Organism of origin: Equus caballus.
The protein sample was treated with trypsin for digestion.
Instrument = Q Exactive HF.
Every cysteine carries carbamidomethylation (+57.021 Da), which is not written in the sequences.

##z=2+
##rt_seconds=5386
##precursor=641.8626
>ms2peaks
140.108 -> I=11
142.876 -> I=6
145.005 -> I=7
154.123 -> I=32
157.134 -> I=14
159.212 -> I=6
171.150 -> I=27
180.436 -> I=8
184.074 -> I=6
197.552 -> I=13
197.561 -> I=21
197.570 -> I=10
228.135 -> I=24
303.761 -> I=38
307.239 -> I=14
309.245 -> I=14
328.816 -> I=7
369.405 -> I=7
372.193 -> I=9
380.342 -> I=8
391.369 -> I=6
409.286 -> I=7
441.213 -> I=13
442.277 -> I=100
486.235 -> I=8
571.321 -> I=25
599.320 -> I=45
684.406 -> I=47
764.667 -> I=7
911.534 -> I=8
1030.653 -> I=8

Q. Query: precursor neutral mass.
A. The value is 1281.711 Da, the product of (m/z − 1.00728) and 2.

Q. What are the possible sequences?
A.
  (pyro)-QFLNLLEPLGR | 0.99

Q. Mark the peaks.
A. [(442.277, "y4"), (571.321, "y5"), (684.406, "y6"), (911.534, "y8"), (372.193, "b3"), (486.235, "b4"), (599.320, "b5"), (228.135, "int. LN")]

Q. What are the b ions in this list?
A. b3, b4 and b5.

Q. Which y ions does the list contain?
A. y4, y5, y6 and y8.